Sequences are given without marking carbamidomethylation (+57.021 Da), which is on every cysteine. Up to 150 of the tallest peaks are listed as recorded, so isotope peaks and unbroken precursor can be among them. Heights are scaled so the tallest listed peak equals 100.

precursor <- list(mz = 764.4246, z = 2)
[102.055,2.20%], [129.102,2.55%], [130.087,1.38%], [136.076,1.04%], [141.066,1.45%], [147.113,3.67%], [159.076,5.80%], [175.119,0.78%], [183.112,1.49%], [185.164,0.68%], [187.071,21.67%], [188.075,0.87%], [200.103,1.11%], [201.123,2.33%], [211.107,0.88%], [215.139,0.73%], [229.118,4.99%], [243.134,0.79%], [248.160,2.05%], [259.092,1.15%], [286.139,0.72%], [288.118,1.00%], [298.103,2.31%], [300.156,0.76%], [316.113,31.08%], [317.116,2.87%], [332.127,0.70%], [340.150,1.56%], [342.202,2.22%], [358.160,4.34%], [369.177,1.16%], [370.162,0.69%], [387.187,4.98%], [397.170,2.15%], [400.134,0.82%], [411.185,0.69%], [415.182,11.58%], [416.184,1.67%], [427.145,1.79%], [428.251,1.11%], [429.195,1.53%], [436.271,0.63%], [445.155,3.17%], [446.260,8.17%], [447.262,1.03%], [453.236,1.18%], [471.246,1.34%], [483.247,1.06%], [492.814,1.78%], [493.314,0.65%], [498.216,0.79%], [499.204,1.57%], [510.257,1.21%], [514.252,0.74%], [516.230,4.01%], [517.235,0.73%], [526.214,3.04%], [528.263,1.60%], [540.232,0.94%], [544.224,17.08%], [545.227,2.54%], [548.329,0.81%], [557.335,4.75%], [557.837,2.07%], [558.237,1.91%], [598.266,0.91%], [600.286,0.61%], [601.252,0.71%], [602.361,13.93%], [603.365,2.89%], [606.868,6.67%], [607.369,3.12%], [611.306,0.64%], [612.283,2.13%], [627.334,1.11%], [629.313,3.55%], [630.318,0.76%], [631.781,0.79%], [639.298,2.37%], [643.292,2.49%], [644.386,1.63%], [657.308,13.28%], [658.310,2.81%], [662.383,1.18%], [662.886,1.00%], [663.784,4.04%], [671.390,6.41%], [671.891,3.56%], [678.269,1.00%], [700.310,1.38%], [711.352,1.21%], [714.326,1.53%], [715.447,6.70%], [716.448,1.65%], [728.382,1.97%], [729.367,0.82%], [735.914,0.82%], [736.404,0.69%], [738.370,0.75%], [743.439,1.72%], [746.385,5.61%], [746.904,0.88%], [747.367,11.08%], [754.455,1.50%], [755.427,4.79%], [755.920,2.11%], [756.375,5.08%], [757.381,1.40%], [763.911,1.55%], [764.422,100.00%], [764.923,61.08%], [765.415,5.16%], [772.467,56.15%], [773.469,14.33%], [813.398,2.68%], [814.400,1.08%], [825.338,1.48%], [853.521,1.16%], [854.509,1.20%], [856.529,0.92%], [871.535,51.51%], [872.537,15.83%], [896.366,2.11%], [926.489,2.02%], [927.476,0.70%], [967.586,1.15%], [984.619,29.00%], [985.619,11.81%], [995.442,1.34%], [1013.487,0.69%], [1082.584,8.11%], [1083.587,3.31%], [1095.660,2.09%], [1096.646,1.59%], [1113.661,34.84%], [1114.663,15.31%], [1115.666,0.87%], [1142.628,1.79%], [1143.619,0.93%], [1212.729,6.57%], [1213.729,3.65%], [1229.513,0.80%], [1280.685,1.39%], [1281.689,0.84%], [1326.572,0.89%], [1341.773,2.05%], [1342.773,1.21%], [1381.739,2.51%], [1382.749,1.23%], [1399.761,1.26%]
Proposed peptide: GEEVEIVGIRPTTK
Match confidence: very high, 99%
Other candidates: none
Chemical formula: C66H114N18O23
Precursor error: +2.8 ppm
Matched intensity: 87%
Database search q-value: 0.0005
Observed mass: 1526.835 Da
Termini: one end was not made by the enzyme
Assignments:
E immonium: 102.055
y1-H2O: 129.102
y1-NH3: 130.087
y1: 147.113
a2: 159.076
b2: 187.071
b2 M+1: 188.075
internal EV-CO: 201.123
internal EV-H2O: 211.107
internal EI-CO: 215.139
internal EV: 229.118
internal EI: 243.134
y2: 248.160
internal EE: 259.092
a3: 288.118
b3-H2O: 298.103
internal PTT: 300.156
b3: 316.113
b3 M+1: 317.116
internal EEV-H2O: 340.150
internal VEI: 342.202
internal EEV: 358.160
a4: 387.187
b4-H2O: 397.170
b4: 415.182
b4 M+1: 416.184
y4-H2O: 428.251
y8^2: 436.271
y4: 446.260
y4 M+1: 447.262
internal EVEI: 471.246
y9^2: 492.814
y9^2 M+1: 493.314
a5: 516.230
a5 M+1: 517.235
b5-H2O: 526.214
b5: 544.224
b5 M+1: 545.227
y10-H2O^2: 548.329
y10^2: 557.335
y10^2 M+1: 557.837
y5: 602.361
y5 M+1: 603.365
y11^2: 606.868
y11^2 M+1: 607.369
a6: 629.313
a6 M+1: 630.318
b6-H2O: 639.298
b6: 657.308
b6 M+1: 658.310
y12-H2O^2: 662.383
y12-H2O^2 M+1: 662.886
y12^2: 671.390
y12^2 M+1: 671.891
y6: 715.447
y6 M+1: 716.448
a7: 728.382
y13^2: 735.914
b7-H2O: 738.370
y7-H2O: 754.455
b7: 756.375
b7 M+1: 757.381
precursor^2: 764.422
precursor^2 M+1: 764.923
y7: 772.467
y7 M+1: 773.469
b8: 813.398
b8 M+1: 814.400
y8-H2O: 853.521
y8-NH3: 854.509
y8: 871.535
y8 M+1: 872.537
b9: 926.489
y9-NH3: 967.586
y9: 984.619
y9 M+1: 985.619
b10: 1082.584
b10 M+1: 1083.587
y10-H2O: 1095.660
y10: 1113.661
y10 M+1: 1114.663
y10 M+2: 1115.666
y11: 1212.729
y11 M+1: 1213.729
b12: 1280.685
b12 M+1: 1281.689
y12: 1341.773
y12 M+1: 1342.773
b13: 1381.739
b13 M+1: 1382.749

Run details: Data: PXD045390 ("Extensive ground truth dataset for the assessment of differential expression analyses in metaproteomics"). Digestion of the proteins employed trypsin. MS/MS on Orbitrap Exploris 480, fragmentation by HCD.